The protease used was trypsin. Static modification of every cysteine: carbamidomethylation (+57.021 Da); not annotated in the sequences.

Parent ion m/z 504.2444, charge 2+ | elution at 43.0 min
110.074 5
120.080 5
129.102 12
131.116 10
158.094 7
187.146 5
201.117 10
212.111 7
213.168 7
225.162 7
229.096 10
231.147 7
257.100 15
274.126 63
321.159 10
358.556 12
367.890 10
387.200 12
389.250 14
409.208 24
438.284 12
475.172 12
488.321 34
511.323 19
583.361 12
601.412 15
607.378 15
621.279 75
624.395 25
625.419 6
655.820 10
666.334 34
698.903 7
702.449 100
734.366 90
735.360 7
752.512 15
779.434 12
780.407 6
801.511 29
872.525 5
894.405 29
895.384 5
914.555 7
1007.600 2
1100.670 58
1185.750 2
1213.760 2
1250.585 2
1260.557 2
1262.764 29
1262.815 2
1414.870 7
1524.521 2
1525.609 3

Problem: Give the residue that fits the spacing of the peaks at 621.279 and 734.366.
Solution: The distance between the peaks is 113.087, which fits the residue mass of leucine or isoleucine (L/I), 113.084.

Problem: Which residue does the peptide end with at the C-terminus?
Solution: That is lysine (K).

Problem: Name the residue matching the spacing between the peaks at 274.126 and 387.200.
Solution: A difference of 113.074 is observed; it matches leucine or isoleucine (L/I), residue mass 113.084.

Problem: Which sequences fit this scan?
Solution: LCLPDFDK
Assignment confidence: firm, 99%

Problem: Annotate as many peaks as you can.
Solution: {"120.080": "immonium F", "129.102": "y1-18", "274.126": "b2", "387.200": "b3", "409.208": "y3", "621.279": "y5", "734.366": "y6", "735.360": "y6 iso1", "894.405": "y7"}
Probable co-eluting peptide: RLAGLLKPGGHLVTLVTLR, 4+, precursor 504.32. Ions: y3 389.250, y4 488.321, y6 702.449, b7 752.512, y7 801.511, b11 1100.670, b12 1213.760, y12 1262.764